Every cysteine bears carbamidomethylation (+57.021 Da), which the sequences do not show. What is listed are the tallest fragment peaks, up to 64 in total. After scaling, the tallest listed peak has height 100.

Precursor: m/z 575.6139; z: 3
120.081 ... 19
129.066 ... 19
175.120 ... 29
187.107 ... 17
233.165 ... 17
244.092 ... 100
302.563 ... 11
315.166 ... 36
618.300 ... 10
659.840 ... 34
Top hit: AGDVFIVTEEDRM(+15.99)AR (90%)
PTMs: oxidation on M13 | Mass error: -0.0 ppm | Bonds covered: 4 of 14 | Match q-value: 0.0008 | Protein match: Translation initiation factor IF-2 (infB, A0AAJ5SH03) | Precursor neutral mass: 1723.820 Da
Interpreted peaks:
y1 175.12
y10++ 618.30
b2 129.07
b3 244.09
immonium F 120.08

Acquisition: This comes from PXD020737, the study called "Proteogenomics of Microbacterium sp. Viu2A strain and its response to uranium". Sample species: Microbacterium sp. Enzymatic digestion was performed using trypsin. The instrument in this experiment was Q Exactive HF.